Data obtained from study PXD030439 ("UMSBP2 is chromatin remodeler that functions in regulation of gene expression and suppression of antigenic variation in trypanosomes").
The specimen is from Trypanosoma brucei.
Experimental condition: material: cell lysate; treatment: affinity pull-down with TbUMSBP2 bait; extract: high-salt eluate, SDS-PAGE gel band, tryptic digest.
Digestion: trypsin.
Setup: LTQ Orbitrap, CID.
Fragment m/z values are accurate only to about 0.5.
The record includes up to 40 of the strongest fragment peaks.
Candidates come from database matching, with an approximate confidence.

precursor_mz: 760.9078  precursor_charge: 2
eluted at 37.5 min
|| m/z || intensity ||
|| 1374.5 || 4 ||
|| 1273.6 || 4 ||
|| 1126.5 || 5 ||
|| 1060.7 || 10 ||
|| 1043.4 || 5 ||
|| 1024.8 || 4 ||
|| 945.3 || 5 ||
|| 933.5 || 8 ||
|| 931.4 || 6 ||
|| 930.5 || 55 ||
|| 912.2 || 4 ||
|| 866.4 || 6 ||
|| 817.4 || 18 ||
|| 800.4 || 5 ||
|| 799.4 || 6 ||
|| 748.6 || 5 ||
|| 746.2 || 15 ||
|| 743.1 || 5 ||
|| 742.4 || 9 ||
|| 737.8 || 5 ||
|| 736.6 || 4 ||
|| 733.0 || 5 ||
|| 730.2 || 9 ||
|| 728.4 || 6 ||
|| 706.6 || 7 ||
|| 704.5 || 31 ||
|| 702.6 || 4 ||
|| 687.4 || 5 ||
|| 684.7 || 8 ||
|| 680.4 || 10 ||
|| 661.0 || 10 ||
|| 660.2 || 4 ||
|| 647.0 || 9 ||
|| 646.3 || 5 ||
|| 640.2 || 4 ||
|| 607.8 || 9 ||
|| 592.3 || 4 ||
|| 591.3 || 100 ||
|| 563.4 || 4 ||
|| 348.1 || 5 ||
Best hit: AEM[Oxidation]IDQIIPVFTK, 99%
Modified residues: oxidation on M3 | Formula: C69H113N15O21S | Precursor mass error: +3.6 ppm | Share of listed intensity explained: 58% | Bonds covered: 7 of 12 | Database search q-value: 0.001 | Precursor neutral mass: 1519.801 Da
Annotated peaks: 348.1 b3, 591.3 y5, 592.3 y5+i, 661.0 y11^2, 704.5 y6, 817.4 b7 or y7, 930.5 b8, 931.4 b8+i, 1060.7 y9, 1126.5 b10, 1273.6 b11